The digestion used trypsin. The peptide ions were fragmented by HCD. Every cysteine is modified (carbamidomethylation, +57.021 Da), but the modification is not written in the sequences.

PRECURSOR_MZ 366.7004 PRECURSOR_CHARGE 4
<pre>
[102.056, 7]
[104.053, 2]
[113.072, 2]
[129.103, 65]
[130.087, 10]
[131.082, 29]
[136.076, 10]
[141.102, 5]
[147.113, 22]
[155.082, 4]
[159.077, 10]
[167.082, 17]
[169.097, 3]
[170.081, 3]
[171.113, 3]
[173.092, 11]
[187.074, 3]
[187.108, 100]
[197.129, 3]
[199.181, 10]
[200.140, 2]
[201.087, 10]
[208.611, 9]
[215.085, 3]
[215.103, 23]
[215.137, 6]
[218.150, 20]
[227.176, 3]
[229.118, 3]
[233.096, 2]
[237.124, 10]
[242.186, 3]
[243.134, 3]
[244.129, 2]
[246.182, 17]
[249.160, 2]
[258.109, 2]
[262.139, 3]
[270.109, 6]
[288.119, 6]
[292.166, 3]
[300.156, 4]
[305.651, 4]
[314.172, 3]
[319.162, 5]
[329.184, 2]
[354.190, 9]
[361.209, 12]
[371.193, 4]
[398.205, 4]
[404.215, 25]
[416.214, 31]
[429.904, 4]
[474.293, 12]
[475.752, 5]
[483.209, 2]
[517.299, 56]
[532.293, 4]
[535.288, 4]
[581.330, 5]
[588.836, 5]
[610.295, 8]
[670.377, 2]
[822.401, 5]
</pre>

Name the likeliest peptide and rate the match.
SAELLKDYKPGDK (0.99)

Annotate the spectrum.
147.11 = y1, 262.14 = y2, 319.16 = y3, 416.21 = y4, 208.61 = y4²⁺, 354.19 = y6²⁺, 822.40 = y7, 475.75 = y8²⁺, 532.29 = y9²⁺, 588.84 = y10²⁺, 159.08 = b2, 288.12 = b3, 129.10 = y1-H2O, 130.09 = y1-NH3, 244.13 = y2-H2O, 398.21 = y4-H2O, 270.11 = b3-H2O, 131.08 = a2, 314.17 = internal AEL, 535.29 = internal KDYK, 102.06 = imm E, 136.08 = imm Y

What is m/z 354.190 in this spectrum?
The m/z 354.190 peak is y6²⁺, meaning the last 6 residues (YKPGDK), charge 2+.

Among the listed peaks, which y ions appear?
y1, y2, y3, y4, y6, y7, y8, y9 and y10.

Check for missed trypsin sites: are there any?
No cut occurred after K6, so the count is 1.

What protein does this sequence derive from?
Unconventional myosin-Va (MYO5A, Q9Y4I1), residues 24 to 36.